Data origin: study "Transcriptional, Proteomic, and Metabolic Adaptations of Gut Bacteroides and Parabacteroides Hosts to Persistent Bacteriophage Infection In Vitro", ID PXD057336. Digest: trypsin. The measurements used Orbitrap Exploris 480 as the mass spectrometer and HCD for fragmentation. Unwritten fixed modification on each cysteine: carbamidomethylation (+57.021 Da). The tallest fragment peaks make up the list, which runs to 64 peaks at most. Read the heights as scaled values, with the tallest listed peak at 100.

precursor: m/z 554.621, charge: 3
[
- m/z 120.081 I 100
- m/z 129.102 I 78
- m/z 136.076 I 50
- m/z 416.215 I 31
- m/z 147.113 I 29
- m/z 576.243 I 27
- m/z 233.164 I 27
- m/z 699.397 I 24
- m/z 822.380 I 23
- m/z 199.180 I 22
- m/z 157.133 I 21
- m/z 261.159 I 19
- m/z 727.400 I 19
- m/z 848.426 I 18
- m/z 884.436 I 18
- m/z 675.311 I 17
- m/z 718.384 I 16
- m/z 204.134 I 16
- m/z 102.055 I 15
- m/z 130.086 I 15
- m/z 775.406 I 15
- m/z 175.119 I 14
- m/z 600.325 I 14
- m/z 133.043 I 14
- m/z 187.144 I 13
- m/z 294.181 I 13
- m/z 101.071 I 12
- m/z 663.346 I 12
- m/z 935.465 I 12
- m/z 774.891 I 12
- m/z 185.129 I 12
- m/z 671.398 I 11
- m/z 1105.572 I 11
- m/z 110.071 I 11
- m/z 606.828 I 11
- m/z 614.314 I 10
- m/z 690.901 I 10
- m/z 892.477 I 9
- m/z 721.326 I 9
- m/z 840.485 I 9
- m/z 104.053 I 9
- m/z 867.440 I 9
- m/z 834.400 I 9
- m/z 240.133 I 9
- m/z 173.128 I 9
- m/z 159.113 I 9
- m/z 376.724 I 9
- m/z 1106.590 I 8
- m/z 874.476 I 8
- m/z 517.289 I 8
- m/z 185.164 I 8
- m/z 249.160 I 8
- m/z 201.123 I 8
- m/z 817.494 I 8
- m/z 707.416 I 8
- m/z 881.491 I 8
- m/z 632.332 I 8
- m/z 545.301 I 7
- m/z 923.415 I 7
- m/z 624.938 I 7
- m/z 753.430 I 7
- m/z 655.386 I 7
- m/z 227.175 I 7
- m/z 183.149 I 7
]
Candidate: IADEKGIIFVCPDGK, 99%
Mods: only the fixed ones | Chemical formula: C74H120N18O23S | Measured neutral mass: 1660.841 Da
Annotated peaks: 102.055 = immonium E | 120.081 = immonium F | 129.102 = y1-H2O | 130.086 = y1-NH3 | 133.043 = immonium C(cam) | 147.113 = y1 | 157.133 = a2 | 185.129 = b2 | 204.134 = y2 | 416.215 = y4 | 576.243 = y5 | 614.314 = b6 | 663.346 = b12-H2O++ | 675.311 = y6 | 727.400 = b7 | 774.891 = y14++ | 822.380 = y7 | 840.485 = b8 | 935.465 = y8 | 1105.572 = y10